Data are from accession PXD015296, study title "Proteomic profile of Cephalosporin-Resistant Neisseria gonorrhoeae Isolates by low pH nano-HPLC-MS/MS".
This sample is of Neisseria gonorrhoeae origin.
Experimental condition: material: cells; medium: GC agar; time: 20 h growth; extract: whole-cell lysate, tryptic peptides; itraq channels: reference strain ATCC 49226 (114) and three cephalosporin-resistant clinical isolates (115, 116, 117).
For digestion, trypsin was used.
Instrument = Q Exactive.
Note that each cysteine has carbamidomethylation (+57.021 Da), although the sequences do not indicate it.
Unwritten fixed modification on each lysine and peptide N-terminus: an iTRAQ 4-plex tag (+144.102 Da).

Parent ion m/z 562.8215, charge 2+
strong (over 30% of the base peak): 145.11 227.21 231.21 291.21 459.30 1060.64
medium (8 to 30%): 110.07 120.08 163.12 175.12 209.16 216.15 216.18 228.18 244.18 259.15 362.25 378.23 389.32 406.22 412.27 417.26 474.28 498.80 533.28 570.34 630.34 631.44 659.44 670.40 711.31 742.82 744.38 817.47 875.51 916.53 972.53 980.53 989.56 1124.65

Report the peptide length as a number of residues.
7 residues in total.

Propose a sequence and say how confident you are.
* VFM[Oxidation]QPAK, 99%

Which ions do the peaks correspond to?
120.08 is immonium F; 145.11 is whole tag; 216.18 is a1; 244.18 is b1; 291.21 is y1; 362.25 is y2; 459.30 is y3; 474.28 is b3-CH4SO; 570.34 is y4-NH3; 670.40 is y5-CH4SO; 817.47 is y6-CH4SO

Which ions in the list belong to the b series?
b1.